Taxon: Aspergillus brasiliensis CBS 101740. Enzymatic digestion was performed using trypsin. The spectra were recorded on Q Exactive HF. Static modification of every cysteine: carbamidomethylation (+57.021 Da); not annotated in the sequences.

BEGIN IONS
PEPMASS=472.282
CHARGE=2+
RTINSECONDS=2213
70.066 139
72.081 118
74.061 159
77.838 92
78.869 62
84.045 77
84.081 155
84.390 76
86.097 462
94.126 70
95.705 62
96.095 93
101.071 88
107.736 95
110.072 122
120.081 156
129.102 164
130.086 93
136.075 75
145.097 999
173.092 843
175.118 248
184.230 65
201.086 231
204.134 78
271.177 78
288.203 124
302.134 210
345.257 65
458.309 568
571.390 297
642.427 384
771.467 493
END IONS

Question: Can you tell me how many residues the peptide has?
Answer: Number of residues: 9.

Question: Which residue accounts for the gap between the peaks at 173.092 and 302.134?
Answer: The residue mass of glutamate (E) is 129.043, which matches the gap of 129.042.

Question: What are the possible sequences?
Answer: TAEAIGIIR
Reliability: high

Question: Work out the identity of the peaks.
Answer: 145.10: a2 | 173.09: b2 | 458.31: y4 | 771.47: y7 | 86.10: imm. L/I | 642.43: y6 | 571.39: y5 | 175.12: y1 | 201.09: int AE | 302.13: b3 | 74.06: a1 | 288.20: y2 | 271.18: y2-NH3 | 84.05: imm. E-H2O

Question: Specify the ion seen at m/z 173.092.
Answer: mz=173.092; ion=b2; description=the first 2 residues (TA), charge 1+

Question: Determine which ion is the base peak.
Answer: You are looking at a2 at m/z 145.097, which corresponds to the first 2 residues (TA), charge 1+, minus CO.